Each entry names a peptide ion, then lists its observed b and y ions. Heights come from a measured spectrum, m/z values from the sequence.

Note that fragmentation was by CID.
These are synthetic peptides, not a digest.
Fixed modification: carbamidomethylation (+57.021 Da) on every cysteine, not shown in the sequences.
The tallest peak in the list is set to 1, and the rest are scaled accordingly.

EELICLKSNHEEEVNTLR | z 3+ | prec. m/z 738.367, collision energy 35
252.150,0.001 "y4++"
259.092,0.055 "b2+"
288.203,0.011 "y2+"
366.206,0.002 "y6++"
372.177,0.058 "b3+"
389.251,0.022 "y3+"
430.727,0.002 "y7++"
443.739,0.005 "b7++"
485.261,0.031 "b4+"
487.255,0.007 "b8++"
495.249,0.009 "y8++"
503.294,0.097 "y4+"
544.276,0.002 "b9++"
563.778,0.137 "y9++"
602.362,0.120 "y5+"
612.806,0.089 "b10++"
620.799,0.040 "y10++"
645.291,0.032 "b5+"
664.315,0.149 "y11++"
677.327,0.132 "b11++"
728.363,0.280 "y12++"
731.405,0.106 "y6+"
758.375,0.023 "b6+"
784.905,0.154 "y13++"
806.370,0.059 "b13++"
855.904,0.160 "b14++"
860.447,0.339 "y7+"
864.920,1.000 "y14++"
886.470,0.025 "b7+"
912.925,0.048 "b15++"
921.462,0.431 "y15++"
973.502,0.012 "b8+"
978.004,0.278 "y16++"
989.490,0.176 "y8+"
1019.991,0.012 "b17++"
1042.526,0.011 "y17++"
1087.545,0.019 "b9+"
1126.549,0.016 "y9+"
1224.604,0.013 "b10+"
1240.592,0.007 "y10+"
1327.624,0.012 "y11+"
1353.647,0.001 "b11+"
1455.719,0.001 "y12+"
1841.917,0.001 "y15+"

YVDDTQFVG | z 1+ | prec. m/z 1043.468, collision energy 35
322.176,0.001 "y3+"
378.166,0.012 "b3+"
450.235,0.017 "y4+"
493.193,0.049 "b4+"
551.282,0.012 "y5+"
594.241,0.044 "b5+"
666.309,0.004 "y6+"
722.299,0.152 "b6+"
781.336,0.007 "y7+"
869.368,0.561 "b7+"
880.405,0.001 "y8+"
968.436,1.000 "b8+"

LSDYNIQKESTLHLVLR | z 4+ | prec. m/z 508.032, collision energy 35
144.605,0.005 "y2++"
175.119,0.129 "y1+"
213.143,0.053 "y5+++"
284.520,0.028 "y7+++"
288.203,0.130 "y2+"
313.531,0.031 "y8+++"
375.753,0.060 "y6++"
441.930,0.077 "y11+++"
479.214,0.079 "b4+"
481.751,0.057 "b8++"
510.591,0.109 "b13+++"
534.314,0.183 "y9++"
581.309,0.123 "b15+++"
589.788,0.154 "b10++"
619.004,0.112 "b16+++"
637.414,1.000 "y5+"
662.391,0.625 "y11++"
696.854,0.099 "b12++"
706.341,0.076 "b6+"
718.933,0.546 "y12++"
750.498,0.086 "y6+"
765.383,0.258 "b13++"
775.954,0.448 "y13++"
821.925,0.023 "b14++"
834.399,0.035 "b7+"
851.546,0.043 "y7+"
857.486,0.120 "y14++"
871.460,0.091 "b15++"
938.578,0.047 "y8+"
958.515,0.002 "y16++"
962.494,0.012 "b8+"
1067.621,0.020 "y9+"
1091.537,0.004 "b9+"
1178.569,0.003 "b10+"
1195.716,0.008 "y10+"
1279.616,0.038 "b11+"
1323.774,0.002 "y11+"

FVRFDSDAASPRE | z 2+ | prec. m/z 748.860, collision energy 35
247.144,0.011 "b2+"
304.162,0.005 "y2+"
373.177,0.005 "y7++"
401.214,0.051 "y3+"
403.245,0.062 "b3+"
434.203,0.003 "b7++"
474.207,0.003 "y9++"
488.246,0.052 "y4+"
505.241,0.014 "b9++"
550.314,0.016 "b4+"
559.283,0.029 "y5+"
597.283,0.005 "b11++"
625.792,0.028 "y11++"
630.321,1.000 "y6+"
665.341,0.438 "b5+"
675.326,0.229 "y12++"
675.333,0.229 "b12++"
752.373,0.006 "b6+"
832.380,0.423 "y8+"
867.400,0.918 "b7+"
938.437,0.035 "b8+"
947.406,0.067 "y9+"
1009.474,0.078 "b9+"
1094.475,0.122 "y10+"
1096.506,0.143 "b10+"
1193.559,0.004 "b11+"
1250.576,0.002 "y11+"
1349.644,0.001 "y12+"
1349.660,0.001 "b12+"

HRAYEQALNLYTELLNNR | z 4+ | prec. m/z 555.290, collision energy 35
175.119,0.015 "y1+"
183.106,0.008 "b3++"
202.106,0.004 "y3++"
219.775,0.002 "b5+++"
258.648,0.023 "y4++"
262.461,0.005 "b6+++"
264.638,0.009 "b4++"
286.140,0.011 "b7+++"
289.162,0.076 "y2+"
294.167,0.008 "b2+"
315.190,0.088 "y5++"
323.835,0.005 "b8+++"
329.159,0.043 "b5++"
365.204,0.007 "b3+"
379.711,0.031 "y6++"
393.188,0.073 "b6++"
399.544,0.063 "b10+++"
403.205,0.721 "y3+"
428.707,0.054 "b7++"
430.235,0.165 "y7++"
453.898,0.139 "b11+++"
485.249,0.042 "b8++"
487.581,0.326 "b12+++"
511.767,0.063 "y8++"
516.289,0.855 "y4+"
528.268,0.070 "b4+"
530.595,0.074 "b13+++"
542.270,0.212 "b9++"
568.290,0.348 "b14+++"
568.309,0.348 "y9++"
598.812,0.322 "b10++"
625.330,0.007 "y10++"
629.373,0.279 "y5+"
643.999,0.040 "b16+++"
657.310,0.009 "b5+"
680.344,0.490 "b11++"
694.364,0.019 "y17+++"
717.391,0.043 "y12++"
730.868,0.206 "b12++"
758.416,0.150 "y6+"
781.420,0.008 "y13++"
785.369,0.022 "b6+"
795.389,1.000 "b13++"
851.931,0.468 "b14++"
856.406,0.004 "b7+"
859.463,0.141 "y7+"
908.473,0.017 "b15++"
927.473,0.002 "y15++"
969.490,0.005 "b8+"
1022.516,0.004 "b17++"
1022.527,0.004 "y8+"
1083.533,0.001 "b9+"
1196.617,0.003 "b10+"

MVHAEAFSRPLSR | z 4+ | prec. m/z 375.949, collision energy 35
175.119,0.004 "y1+"
184.591,0.001 "b3++"
188.121,0.001 "y3++"
210.134,0.001 "y5+++"
220.110,0.006 "b4++"
231.116,0.004 "b2+"
239.145,0.001 "y6+++"
262.151,0.005 "y2+"
284.631,0.022 "b5++"
288.168,0.040 "y7+++"
311.847,0.024 "y8+++"
314.698,0.006 "y5++"
320.150,0.019 "b6++"
343.836,0.009 "b9+++"
354.861,0.007 "y9+++"
358.214,0.122 "y6++"
368.175,0.024 "b3+"
376.187,0.001 "b10+++"
378.540,0.001 "y10+++"
393.684,0.004 "b7++"
424.227,0.141 "y11+++"
431.748,0.152 "y7++"
437.200,0.009 "b8++"
439.212,0.006 "b4+"
442.892,0.002 "b12+++"
457.249,1.000 "y12+++"
467.267,0.185 "y8++"
472.288,0.011 "y4+"
515.250,0.003 "b9++"
531.788,0.016 "y9++"
563.777,0.001 "b10++"
567.307,0.079 "y10++"
568.255,0.025 "b5+"
620.319,0.001 "b11++"
635.836,0.001 "y11++"
639.292,0.014 "b6+"
663.835,0.001 "b12++"
715.421,0.001 "y6+"
786.360,0.001 "b7+"
873.392,0.001 "b8+"

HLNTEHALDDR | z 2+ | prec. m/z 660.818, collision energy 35
251.150,0.295 "b2+"
290.146,0.482 "y2+"
295.151,0.001 "y5++"
298.145,0.001 "b5++"
363.680,0.004 "y6++"
365.193,0.020 "b3+"
366.675,0.004 "b6++"
402.193,0.004 "b7++"
405.173,0.037 "y3+"
428.201,0.001 "y7++"
466.241,0.022 "b4+"
478.725,0.010 "y8++"
516.249,0.006 "b9++"
518.257,0.065 "y4+"
535.747,0.076 "y9++"
573.762,0.018 "b10++"
589.294,0.128 "y5+"
592.289,0.328 "y10++"
595.283,0.161 "b5+"
726.353,0.275 "y6+"
732.342,0.070 "b6+"
803.379,0.069 "b7+"
855.396,0.113 "y7+"
916.464,0.081 "b8+"
956.443,0.255 "y8+"
1031.490,0.806 "b9+"
1070.486,1.000 "y9+"
1146.517,0.199 "b10+"
1183.570,0.101 "y10+"

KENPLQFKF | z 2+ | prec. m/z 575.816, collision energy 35
166.086,0.028 "y1+"
235.124,0.001 "b4++"
258.145,0.072 "b2+"
294.181,0.214 "y2+"
372.188,0.223 "b3+"
390.226,0.014 "y6++"
429.229,0.016 "b7++"
441.250,0.322 "y3+"
447.248,0.009 "y7++"
469.241,0.033 "b4+"
493.277,0.082 "b8++"
511.769,0.009 "y8++"
569.308,0.029 "y4+"
582.325,0.140 "b5+"
682.392,0.044 "y5+"
710.383,0.703 "b6+"
779.445,0.447 "y6+"
857.452,1.000 "b7+"
893.488,0.350 "y7+"
985.547,0.209 "b8+"
1022.531,0.382 "y8+"

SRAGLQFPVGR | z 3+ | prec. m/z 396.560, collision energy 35
116.574,0.002 "y2++"
158.092,0.006 "b3++"
166.108,0.008 "y3++"
175.119,0.047 "y1+"
214.634,0.443 "y4++"
232.140,0.044 "y2+"
243.145,0.020 "b5++"
244.140,0.012 "b2+"
288.169,0.295 "y5++"
307.174,0.342 "b6++"
331.209,0.108 "y3+"
352.198,0.044 "y6++"
372.199,0.306 "b4+"
380.709,0.991 "b7++"
428.262,1.000 "y4+"
429.235,0.284 "b8++"
437.251,0.014 "y8++"
472.769,0.019 "y9++"
478.769,0.026 "b9++"
485.283,0.076 "b5+"
507.280,0.007 "b10++"
575.330,0.330 "y5+"
613.342,0.155 "b6+"
703.389,0.003 "y6+"
760.410,0.112 "b7+"
816.473,0.001 "y7+"

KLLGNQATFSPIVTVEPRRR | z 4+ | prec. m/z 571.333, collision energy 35
166.114,0.001 "y2++"
175.119,0.012 "y1+"
195.463,0.002 "y4+++"
238.477,0.001 "y5+++"
242.186,0.010 "b2+"
244.164,0.003 "y3++"
271.500,0.005 "y6+++"
292.691,0.061 "y4++"
305.182,0.003 "y7+++"
327.700,0.034 "b6++"
331.220,0.007 "y2+"
338.205,0.006 "y8+++"
355.270,0.025 "b3+"
357.212,0.008 "y5++"
363.219,0.055 "b7++"
375.900,0.005 "y9+++"
406.746,0.035 "y6++"
408.251,0.487 "y10+++"
412.292,0.013 "b4+"
413.743,0.067 "b8++"
437.261,0.161 "y11+++"
457.270,0.046 "y7++"
486.284,0.089 "y12+++"
487.277,0.051 "b9++"
487.321,0.051 "y3+"
506.804,0.122 "y8++"
519.967,0.059 "y13+++"
526.335,0.029 "b5+"
530.793,0.254 "b10++"
543.646,0.053 "y14+++"
579.319,0.016 "b11++"
584.374,0.013 "y4+"
586.332,0.013 "y15+++"
611.873,1.000 "y10++"
624.346,0.005 "y16+++"
635.861,0.019 "b12++"
643.354,0.028 "y17+++"
651.370,0.022 "b18+++"
654.393,0.050 "b6+"
655.389,0.254 "y11++"
681.048,0.049 "y18+++"
685.396,0.022 "b13++"
713.417,0.119 "y5+"
725.430,0.054 "b7+"
728.923,0.391 "y12++"
735.919,0.031 "b14++"
779.447,0.271 "y13++"
785.454,0.012 "b15++"
812.485,0.002 "y6+"
814.965,0.037 "y14++"
826.478,0.050 "b8+"
898.501,0.005 "b17++"
913.533,0.004 "y7+"
964.527,0.001 "y17++"
973.547,0.029 "b9+"
976.552,0.007 "b18++"
1012.601,0.004 "y8+"
1021.069,0.001 "y18++"
1054.602,0.001 "b19++"
1060.579,0.030 "b10+"
1077.611,0.001 "y19++"
1125.685,0.001 "y9+"

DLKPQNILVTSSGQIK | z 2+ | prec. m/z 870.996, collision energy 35
260.197,0.005 "y2+"
357.213,0.012 "b3+"
388.255,0.003 "y3+"
410.232,0.002 "y8++"
445.277,0.013 "y4+"
454.266,0.009 "b4+"
511.306,0.002 "b9++"
523.316,0.003 "y10++"
532.309,0.023 "y5+"
561.830,0.002 "b10++"
580.338,0.001 "y11++"
582.325,0.013 "b5+"
605.346,0.001 "b11++"
619.341,0.063 "y6+"
644.367,0.004 "y12++"
677.372,0.008 "b13++"
692.893,0.225 "y13++"
696.367,0.014 "b6+"
720.389,0.168 "y7+"
741.402,0.012 "b14++"
756.941,0.320 "y14++"
797.944,0.015 "b15++"
809.452,0.059 "b7+"
813.483,0.533 "y15++"
819.457,0.119 "y8+"
922.536,0.030 "b8+"
932.541,0.206 "y9+"
1021.604,0.070 "b9+"
1045.625,0.059 "y10+"
1122.652,0.029 "b10+"
1159.668,0.082 "y11+"
1209.684,0.014 "b11+"
1287.727,0.025 "y12+"
1296.716,0.006 "b12+"
1353.737,0.010 "b13+"
1384.779,1.000 "y13+"
1481.796,0.020 "b14+"
1512.874,0.003 "y14+"
1594.880,0.016 "b15+"

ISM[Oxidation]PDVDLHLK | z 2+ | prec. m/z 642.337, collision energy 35
201.123,0.005 "b2+"
260.197,0.016 "y2+"
313.187,0.001 "y5++"
348.159,0.052 "b3+"
397.256,0.021 "y3+"
420.235,0.005 "y7++"
445.212,0.005 "b4+"
468.761,0.031 "y8++"
510.340,0.100 "y4+"
512.742,0.006 "b9++"
542.279,0.430 "y9++"
560.238,0.018 "b5+"
569.284,0.006 "b10++"
585.795,0.192 "y10++"
625.367,0.088 "y5+"
659.307,0.011 "b6+"
724.435,0.043 "y6+"
774.334,0.028 "b7+"
839.462,0.024 "y7+"
887.418,0.014 "b8+"
936.515,1.000 "y8+"
1024.477,0.026 "b9+"
1083.550,0.022 "y9+"
1137.561,0.033 "b10+"
1170.582,0.007 "y10+"